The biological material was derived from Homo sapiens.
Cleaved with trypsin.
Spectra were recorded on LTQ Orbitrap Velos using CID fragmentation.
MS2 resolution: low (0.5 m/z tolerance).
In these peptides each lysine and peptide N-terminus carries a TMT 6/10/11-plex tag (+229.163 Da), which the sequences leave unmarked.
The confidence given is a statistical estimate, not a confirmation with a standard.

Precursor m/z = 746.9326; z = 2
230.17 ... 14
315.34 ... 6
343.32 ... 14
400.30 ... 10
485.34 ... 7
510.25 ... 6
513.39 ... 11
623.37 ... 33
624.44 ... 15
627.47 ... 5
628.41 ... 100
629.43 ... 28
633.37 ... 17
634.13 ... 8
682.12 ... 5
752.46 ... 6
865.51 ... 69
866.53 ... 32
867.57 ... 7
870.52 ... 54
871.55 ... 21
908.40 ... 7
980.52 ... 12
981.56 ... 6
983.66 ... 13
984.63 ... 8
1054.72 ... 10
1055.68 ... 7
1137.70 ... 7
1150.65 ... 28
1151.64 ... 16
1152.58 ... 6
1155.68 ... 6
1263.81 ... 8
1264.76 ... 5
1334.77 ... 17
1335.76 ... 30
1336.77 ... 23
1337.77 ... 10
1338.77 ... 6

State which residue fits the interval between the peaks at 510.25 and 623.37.
A difference of 113.12 is observed; it matches leucine or isoleucine (L/I), residue mass 113.08.

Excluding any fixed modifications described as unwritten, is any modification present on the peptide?
No, none.

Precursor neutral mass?
First m/z − 1.00728, then × 2: 1491.851 Da.

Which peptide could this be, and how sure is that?
LGLDIEIATYR
Estimated probability: 0.99

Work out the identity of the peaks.
a1 315.34
b1 343.32
b2 400.30
a3 485.34
y4 510.25
b3 513.39
y5 623.37
y5 iso1 624.44
b4 628.41
b4 iso1 629.43
y6 752.46
y7 865.51
y7 iso1 866.53
b6 870.52
b6 iso1 871.55
y8 980.52
y8 iso1 981.56
b7 983.66
b7 iso1 984.63
b8 1054.72
b8 iso1 1055.68
b9-H2O 1137.70
y10 1150.65
y10 iso1 1151.64
b9 1155.68

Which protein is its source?
Keratin, type II cuticular Hb2 (KRT82, Q9NSB4), residues 411 to 421; the same sequence is also encoded elsewhere (other genes: 5).

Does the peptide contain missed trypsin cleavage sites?
Count: 0.

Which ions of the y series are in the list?
y4, y5, y6, y7, y8 and y10.